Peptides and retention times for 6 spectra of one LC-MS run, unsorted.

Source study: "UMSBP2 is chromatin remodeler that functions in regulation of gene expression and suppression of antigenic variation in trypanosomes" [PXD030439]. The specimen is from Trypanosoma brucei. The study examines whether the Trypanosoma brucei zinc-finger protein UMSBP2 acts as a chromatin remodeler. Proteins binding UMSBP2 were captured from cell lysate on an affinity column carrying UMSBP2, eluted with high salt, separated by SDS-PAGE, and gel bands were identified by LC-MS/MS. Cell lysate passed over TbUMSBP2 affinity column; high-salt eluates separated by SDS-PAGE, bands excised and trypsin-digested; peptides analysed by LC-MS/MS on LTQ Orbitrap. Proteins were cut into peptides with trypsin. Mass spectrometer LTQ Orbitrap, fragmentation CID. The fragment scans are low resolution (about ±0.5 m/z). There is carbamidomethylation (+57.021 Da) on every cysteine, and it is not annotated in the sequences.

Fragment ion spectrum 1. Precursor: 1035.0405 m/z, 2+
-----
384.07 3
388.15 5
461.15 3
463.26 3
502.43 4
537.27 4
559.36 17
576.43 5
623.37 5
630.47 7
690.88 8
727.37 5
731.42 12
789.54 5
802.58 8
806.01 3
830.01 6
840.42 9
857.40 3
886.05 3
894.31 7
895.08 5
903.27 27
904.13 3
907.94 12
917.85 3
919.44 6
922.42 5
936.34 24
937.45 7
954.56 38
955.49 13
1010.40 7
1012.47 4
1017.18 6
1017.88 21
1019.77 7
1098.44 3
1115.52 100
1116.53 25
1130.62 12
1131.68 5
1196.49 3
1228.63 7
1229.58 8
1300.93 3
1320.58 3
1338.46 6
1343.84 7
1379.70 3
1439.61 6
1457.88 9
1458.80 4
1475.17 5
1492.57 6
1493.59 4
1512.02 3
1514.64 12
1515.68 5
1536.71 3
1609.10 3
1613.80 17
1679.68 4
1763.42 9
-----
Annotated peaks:
  388.15 y3
  502.43 y4
  559.36 y5
  630.47 y6
  731.42 y7
  802.58 y8
  903.27 y9
  1115.52 y11
  1228.63 y12
  1457.88 y14
  1514.64 y15
  1613.80 y16
  907.94 y18(2+)
  727.37 b8
  954.56 b10
  537.27 b6-H2O
  1320.58 b14-H2O
  904.13 y9 M+1
  955.49 b10 M+1
  1116.53 y11 M+1
  1458.80 y14 M+1
  1515.68 y15 M+1
Likeliest peptide: AALTVVGDNLPDTATAGNVNR (confidence 0.99)
Eluted at 29.5 min

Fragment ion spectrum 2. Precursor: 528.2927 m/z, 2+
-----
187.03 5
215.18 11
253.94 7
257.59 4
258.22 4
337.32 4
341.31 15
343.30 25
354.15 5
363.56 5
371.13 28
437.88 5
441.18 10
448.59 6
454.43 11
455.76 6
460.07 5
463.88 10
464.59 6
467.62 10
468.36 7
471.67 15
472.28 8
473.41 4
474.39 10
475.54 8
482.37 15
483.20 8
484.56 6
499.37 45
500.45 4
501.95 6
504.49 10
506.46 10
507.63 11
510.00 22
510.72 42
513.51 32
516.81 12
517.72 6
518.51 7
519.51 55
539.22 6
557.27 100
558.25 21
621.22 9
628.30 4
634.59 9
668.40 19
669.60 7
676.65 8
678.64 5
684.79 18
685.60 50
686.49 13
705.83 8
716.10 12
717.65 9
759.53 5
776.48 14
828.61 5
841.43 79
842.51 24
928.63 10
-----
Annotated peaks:
  460.07 y4
  557.27 y5
  685.60 y6
  841.43 y8
  471.67 y9(2+)
  215.18 b2
  371.13 b4
  499.37 b5
  258.22 y2-H2O
  539.22 y5-H2O
  668.40 y6-NH3
  482.37 b5-NH3
  187.03 a2
  343.30 a4 or y6(2+)
  519.51 p-H2O(2+)
  500.45 b5 M+1
  558.25 y5 M+1
  669.60 y6-NH3 M+1
  686.49 y6 M+1
  842.51 y8 M+1
Likeliest peptide: ITGVQPPSEK (confidence 0.99)
Eluted at 18.8 min

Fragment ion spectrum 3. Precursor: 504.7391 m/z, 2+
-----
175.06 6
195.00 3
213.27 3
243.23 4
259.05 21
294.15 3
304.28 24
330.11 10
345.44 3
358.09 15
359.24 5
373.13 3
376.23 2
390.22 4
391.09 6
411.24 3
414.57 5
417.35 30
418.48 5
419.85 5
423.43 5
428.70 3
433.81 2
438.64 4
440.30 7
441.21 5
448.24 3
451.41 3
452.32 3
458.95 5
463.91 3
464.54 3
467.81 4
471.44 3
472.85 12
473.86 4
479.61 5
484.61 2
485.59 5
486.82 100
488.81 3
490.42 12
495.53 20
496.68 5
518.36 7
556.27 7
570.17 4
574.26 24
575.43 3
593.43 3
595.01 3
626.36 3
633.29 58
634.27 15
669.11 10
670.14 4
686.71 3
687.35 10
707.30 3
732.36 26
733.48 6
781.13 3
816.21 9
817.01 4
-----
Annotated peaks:
  175.06 y1
  304.28 y2
  417.35 y3
  518.36 y4
  633.29 y5
  732.36 y6
  376.23 b3
  259.05 b2-H2O
  358.09 b3-H2O
  574.26 b5-H2O
  687.35 b6-H2O
  816.21 b7-H2O
  495.53 p-H2O(2+)
  359.24 b3-H2O M+1
  418.48 y3 M+1
  575.43 b5-H2O M+1
  634.27 y5 M+1
  733.48 y6 M+1
  817.01 b7-H2O M+1
Likeliest peptide: EM(ox)VDTLER (confidence 0.99)
Eluted at 18.2 min

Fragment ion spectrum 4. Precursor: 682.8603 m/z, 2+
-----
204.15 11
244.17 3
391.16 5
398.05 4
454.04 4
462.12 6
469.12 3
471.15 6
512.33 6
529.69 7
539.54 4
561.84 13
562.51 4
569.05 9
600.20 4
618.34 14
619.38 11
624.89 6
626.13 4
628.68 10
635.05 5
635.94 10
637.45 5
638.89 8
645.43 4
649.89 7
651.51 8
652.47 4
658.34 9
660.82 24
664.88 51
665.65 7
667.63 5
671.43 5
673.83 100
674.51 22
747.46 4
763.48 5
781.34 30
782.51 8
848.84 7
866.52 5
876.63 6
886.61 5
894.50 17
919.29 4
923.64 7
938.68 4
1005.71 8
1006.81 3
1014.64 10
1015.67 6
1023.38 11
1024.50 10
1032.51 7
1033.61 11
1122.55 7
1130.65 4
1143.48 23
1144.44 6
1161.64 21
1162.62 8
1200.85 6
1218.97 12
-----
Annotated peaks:
  204.15 y2
  462.12 y4
  618.34 y5
  781.34 y6
  894.50 y7
  1023.38 y8
  512.33 y8(2+)
  1122.55 y9
  561.84 y9(2+)
  471.15 b4
  747.46 b6
  1032.51 b8
  1161.64 b9
  763.48 y6-H2O
  886.61 b7-NH3
  1014.64 b8-H2O
  673.83 p-H2O(2+)
  782.51 y6 M+1
  1162.62 b9 M+1
Likeliest peptide: ELVELYREEGK (confidence 0.99)
Eluted at 25.5 min

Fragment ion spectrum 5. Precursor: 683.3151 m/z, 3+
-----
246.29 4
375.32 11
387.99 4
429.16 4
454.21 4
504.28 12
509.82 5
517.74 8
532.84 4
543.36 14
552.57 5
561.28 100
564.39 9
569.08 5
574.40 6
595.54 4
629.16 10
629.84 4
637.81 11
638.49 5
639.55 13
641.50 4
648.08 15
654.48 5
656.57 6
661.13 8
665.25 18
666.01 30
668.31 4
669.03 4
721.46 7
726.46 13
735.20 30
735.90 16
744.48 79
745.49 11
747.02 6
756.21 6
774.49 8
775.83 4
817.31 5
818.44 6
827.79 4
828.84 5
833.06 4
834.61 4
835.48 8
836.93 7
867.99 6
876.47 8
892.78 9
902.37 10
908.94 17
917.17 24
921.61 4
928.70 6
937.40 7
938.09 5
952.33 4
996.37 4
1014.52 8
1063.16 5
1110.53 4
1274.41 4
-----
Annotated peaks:
  246.29 y2
  375.32 y3
  504.28 y4
  561.28 y5
  774.49 y7
  921.61 y8
  517.74 y9(2+)
  574.40 y10(2+)
  648.08 y11(2+)
  835.48 y15(2+)
  917.17 y16(2+)
  1014.52 b9
  564.39 b10(2+)
  637.81 b11(2+)
  744.48 b13(2+)
  902.37 b16(2+)
  543.36 y5-H2O
  629.16 b11-H2O(2+)
Likeliest peptide: NTYGTGCFLLM(ox)NVGEEAR (confidence 0.99)
Eluted at 34.2 min

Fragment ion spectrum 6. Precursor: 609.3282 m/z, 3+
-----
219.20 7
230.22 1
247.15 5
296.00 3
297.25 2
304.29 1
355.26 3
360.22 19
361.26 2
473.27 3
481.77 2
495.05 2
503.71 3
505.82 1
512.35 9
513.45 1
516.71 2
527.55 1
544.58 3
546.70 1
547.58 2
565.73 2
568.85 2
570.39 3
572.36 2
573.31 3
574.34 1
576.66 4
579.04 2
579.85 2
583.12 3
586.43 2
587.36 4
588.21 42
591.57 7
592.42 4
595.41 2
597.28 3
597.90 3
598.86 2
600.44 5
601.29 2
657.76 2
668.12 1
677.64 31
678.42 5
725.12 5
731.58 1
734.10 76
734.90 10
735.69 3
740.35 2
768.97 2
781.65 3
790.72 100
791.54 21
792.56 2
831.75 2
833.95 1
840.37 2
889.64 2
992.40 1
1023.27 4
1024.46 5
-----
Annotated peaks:
  512.35 y9(2+)
  677.64 y12(2+)
  734.10 y13(2+)
  790.72 y14(2+)
  247.15 b2
  360.22 b3
  473.27 b4
  740.35 b13(2+)
  219.20 a2
  361.26 b3 M+1
Likeliest peptide: M(ox)VIITTKPYSEAELSK (confidence 0.99)
Eluted at 26.2 min